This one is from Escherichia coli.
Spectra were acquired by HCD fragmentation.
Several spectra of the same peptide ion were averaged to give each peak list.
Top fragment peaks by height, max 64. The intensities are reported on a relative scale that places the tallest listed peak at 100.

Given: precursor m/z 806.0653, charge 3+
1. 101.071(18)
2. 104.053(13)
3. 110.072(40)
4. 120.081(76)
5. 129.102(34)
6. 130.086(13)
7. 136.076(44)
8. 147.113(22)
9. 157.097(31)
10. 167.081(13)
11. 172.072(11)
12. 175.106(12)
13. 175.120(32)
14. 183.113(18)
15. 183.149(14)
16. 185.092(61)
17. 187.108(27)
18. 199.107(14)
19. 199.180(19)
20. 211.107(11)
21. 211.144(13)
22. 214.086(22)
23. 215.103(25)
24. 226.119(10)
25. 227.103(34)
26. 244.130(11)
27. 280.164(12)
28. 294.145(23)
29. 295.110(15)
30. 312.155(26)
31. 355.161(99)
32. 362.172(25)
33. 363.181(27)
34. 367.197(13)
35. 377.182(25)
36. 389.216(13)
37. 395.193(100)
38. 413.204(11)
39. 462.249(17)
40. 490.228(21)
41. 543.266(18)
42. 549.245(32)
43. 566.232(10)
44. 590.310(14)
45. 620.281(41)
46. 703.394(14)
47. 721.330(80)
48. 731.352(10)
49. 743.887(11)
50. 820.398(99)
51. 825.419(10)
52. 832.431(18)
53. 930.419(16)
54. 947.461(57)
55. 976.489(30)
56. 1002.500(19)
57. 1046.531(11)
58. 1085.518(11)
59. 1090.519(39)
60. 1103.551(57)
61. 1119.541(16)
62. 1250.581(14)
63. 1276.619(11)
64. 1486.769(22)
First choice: Q(-17.03)VTTPEQYPLSVNGVVTAC(+57.02)NQK
Certainty: confident
Elemental formula: C104H166N28O36S; Theoretical neutral mass: 2415.1740 Da; Organism: Escherichia coli
Assigned peaks: 147.113 -> y1, 389.216 -> y3, 549.245 -> y4, 620.281 -> y5, 721.330 -> y6, 820.398 -> y7, 976.489 -> y9, 1486.769 -> y14, 743.887 -> y14^2+, 825.419 -> y15^2+, 1002.500 -> y18^2+, 1103.551 -> y20^2+, 211.107 -> b2, 312.155 -> b3, 413.204 -> b4, 930.419 -> b8, 129.102 -> y1-H2O, 130.086 -> y1-NH3, 294.145 -> b3-H2O, 395.193 -> b4-H2O, 183.113 -> a2, 157.097 -> int GV, 172.072 -> int NG, 183.149 -> int PL-CO, 187.108 -> int SV, 199.107 -> int TP, 211.144 -> int PL, 227.103 -> int PE, 355.161 -> int PEQ, 101.071 -> immonium Q, 136.076 -> immonium Y